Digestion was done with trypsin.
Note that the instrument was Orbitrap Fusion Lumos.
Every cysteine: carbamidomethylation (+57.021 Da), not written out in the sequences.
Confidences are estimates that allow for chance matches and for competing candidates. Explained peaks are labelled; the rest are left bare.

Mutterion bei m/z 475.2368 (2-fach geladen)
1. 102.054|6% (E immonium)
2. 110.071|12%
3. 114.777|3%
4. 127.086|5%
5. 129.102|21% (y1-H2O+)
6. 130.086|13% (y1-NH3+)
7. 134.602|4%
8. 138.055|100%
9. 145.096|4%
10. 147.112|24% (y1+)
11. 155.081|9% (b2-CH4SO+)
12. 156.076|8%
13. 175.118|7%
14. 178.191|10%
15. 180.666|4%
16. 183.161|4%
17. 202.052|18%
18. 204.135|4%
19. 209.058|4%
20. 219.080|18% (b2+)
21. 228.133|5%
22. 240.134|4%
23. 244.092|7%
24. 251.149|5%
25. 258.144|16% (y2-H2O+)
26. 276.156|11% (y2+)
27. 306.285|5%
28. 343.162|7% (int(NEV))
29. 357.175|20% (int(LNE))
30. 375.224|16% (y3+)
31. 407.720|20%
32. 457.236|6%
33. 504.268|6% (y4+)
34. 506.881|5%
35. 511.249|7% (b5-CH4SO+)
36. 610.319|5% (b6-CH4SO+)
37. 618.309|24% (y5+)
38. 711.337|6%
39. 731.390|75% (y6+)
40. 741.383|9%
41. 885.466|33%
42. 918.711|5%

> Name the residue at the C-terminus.
Lysine, written K.

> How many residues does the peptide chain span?
Length: 8 residues.

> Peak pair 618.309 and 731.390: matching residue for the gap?
The gap amounts to 113.081; the matching residue is leucine or isoleucine (L/I) at residue mass 113.084.

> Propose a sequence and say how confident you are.
1. AM[Oxidation]LNEVEK (confident)

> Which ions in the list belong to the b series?
b2.

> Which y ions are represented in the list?
y1, y2, y3, y4, y5 and y6.

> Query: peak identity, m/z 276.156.
Assignment for m/z 276.156: y2+, i.e. the last 2 residues (EK), charge 1+.